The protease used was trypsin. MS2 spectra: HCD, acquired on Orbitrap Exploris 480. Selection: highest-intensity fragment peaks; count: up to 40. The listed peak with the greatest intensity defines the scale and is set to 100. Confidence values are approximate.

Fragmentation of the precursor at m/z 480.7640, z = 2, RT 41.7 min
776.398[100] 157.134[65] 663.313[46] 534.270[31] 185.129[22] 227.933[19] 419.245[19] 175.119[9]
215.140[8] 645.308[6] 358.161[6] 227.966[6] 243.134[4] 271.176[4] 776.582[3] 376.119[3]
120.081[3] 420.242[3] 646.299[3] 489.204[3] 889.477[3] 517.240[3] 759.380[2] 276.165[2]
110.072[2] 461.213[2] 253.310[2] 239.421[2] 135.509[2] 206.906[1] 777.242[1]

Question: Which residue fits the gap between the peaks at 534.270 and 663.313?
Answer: Peak-to-peak difference 129.043; matches glutamate (E), residue mass 129.043.

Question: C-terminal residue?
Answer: Arginine, symbol R.

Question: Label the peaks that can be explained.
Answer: 157.134 -> a2; 175.119 -> y1; 185.129 -> b2; 215.140 -> internal LE-CO; 243.134 -> internal LE; 271.176 -> y2-NH3; 358.161 -> internal LED; 376.119 -> internal EDM; 419.245 -> y3; 489.204 -> internal LEDM; 517.240 -> y4-NH3; 534.270 -> y4; 645.308 -> y5-H2O; 663.313 -> y5; 776.398 -> y6; 889.477 -> y7

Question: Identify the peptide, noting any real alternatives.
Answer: AILEDMIR (confident)

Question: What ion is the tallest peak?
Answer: The annotation at m/z 776.398 is y6, which stands for the last 6 residues (LEDMIR), charge 1+.